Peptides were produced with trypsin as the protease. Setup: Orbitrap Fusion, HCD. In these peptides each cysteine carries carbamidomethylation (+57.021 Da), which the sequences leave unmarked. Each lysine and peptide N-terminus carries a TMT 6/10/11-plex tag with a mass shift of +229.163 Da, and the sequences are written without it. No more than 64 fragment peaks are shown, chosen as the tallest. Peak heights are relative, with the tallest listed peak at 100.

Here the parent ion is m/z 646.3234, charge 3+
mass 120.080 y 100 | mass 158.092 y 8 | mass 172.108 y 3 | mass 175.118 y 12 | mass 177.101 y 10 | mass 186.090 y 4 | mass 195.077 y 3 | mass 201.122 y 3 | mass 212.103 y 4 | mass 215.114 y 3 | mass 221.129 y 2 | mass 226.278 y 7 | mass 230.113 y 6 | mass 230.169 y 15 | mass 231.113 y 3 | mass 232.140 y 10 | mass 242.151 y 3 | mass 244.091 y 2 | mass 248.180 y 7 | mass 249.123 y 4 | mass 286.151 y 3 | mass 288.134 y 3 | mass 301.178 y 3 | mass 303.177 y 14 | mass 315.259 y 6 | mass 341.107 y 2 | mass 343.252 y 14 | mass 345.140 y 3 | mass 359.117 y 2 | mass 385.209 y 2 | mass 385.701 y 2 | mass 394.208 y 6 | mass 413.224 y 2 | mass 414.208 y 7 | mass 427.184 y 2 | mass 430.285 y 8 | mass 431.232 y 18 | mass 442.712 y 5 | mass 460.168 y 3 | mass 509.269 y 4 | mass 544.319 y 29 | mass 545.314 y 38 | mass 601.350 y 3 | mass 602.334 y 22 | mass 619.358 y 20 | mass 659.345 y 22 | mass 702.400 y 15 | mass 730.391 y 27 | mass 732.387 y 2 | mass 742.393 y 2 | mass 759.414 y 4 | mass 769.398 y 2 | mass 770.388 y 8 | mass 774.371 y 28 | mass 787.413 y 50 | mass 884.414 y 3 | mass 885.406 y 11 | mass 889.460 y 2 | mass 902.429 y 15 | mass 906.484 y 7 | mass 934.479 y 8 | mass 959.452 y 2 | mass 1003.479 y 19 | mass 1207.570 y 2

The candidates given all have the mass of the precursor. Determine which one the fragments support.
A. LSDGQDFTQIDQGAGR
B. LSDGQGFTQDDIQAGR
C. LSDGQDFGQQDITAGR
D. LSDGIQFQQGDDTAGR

B
Count the b and y ions that match: 9 for A, 17 for B, 9 for C and 7 for D.

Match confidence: 99%
Identified fragments:
  175.118 y1
  232.140 y2
  303.177 y3
  431.232 y4
  544.319 y5
  659.345 y6
  774.371 y7
  902.429 y8
  1003.479 y9
  1207.570 y11
  343.252 b1
  430.285 b2
  545.314 b3
  602.334 b4
  730.391 b5
  787.413 b6
  934.479 b7
  158.092 y1-NH3
  215.114 y2-NH3
  286.151 y3-NH3
  413.224 y4-H2O
  414.208 y4-NH3
  884.414 y8-H2O
  885.406 y8-NH3
  442.712 y8-H2O(2+)
  769.398 b6-H2O
  770.388 b6-NH3
  315.259 a1
  702.400 a5
  759.414 a6
  906.484 a7
  212.103 int TQ-H2O
  221.129 int FT-CO
  230.113 int TQ
  231.113 int FT-H2O
  242.151 int IQ
  244.091 int QD
  249.123 int FT
  345.140 int TQD
  359.117 int QDD
  460.168 int TQDD
  120.080 Imm-F
  230.169 cleaved tag